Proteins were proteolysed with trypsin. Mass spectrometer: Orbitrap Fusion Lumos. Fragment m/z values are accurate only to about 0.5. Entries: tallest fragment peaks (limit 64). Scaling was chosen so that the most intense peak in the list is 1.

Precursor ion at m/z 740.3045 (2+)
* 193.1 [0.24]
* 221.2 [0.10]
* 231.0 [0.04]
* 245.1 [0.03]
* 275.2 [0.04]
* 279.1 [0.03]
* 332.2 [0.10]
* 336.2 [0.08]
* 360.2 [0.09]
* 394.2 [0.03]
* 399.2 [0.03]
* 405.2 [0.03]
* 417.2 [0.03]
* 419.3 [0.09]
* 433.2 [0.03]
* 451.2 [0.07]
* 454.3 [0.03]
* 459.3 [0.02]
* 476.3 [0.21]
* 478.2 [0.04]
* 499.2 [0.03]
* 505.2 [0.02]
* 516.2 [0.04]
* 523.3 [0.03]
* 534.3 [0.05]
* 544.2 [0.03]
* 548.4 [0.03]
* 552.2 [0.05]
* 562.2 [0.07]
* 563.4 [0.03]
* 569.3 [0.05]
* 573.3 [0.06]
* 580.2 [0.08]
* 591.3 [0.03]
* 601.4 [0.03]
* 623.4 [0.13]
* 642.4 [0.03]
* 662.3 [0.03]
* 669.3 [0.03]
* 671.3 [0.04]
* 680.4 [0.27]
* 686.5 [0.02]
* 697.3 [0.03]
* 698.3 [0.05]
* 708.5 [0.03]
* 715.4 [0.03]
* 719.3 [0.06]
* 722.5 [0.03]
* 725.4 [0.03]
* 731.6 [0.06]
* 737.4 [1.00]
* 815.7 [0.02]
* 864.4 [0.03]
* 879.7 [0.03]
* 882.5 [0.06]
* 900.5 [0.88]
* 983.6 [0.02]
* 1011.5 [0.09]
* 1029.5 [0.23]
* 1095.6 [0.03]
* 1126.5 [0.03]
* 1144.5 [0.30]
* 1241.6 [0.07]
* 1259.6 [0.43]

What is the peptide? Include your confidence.
1. GYDDEYGGFGSGGAK (0.99)

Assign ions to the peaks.
- 737.4: y9
- 900.5: y10
- 1259.6: y13
- 1144.5: y12
- 680.4: y8
- 193.1: a2
- 1029.5: y11
- 476.3: y6
- 623.4: y7
- 332.2: y4
- 221.2: b2
- 360.2: y9-H2O(2+)
- 1011.5: y11-H2O
- 419.3: y5
- 336.2: b3
- 580.2: b5
- 562.2: b5-H2O
- 451.2: b4
- 1241.6: y13-H2O
- 882.5: y10-H2O
- 552.2: a5
- 275.2: y3
- 1126.5: y12-H2O
- 715.4: a6
- 433.2: b4-H2O
- 563.4: b5-H2O M+1
- 662.3: y8-H2O
- 459.3: y6-NH3

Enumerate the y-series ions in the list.
y3, y4, y5, y6, y7, y8, y9, y10, y11, y12 and y13.

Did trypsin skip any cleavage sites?
Missed sites: 0.

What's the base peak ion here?
For m/z 737.4, the assignment is y9: the last 9 residues (GGFGSGGAK), charge 1+.

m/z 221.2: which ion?
The ion at m/z 221.2 is b2, corresponding to the first 2 residues (GY), charge 1+.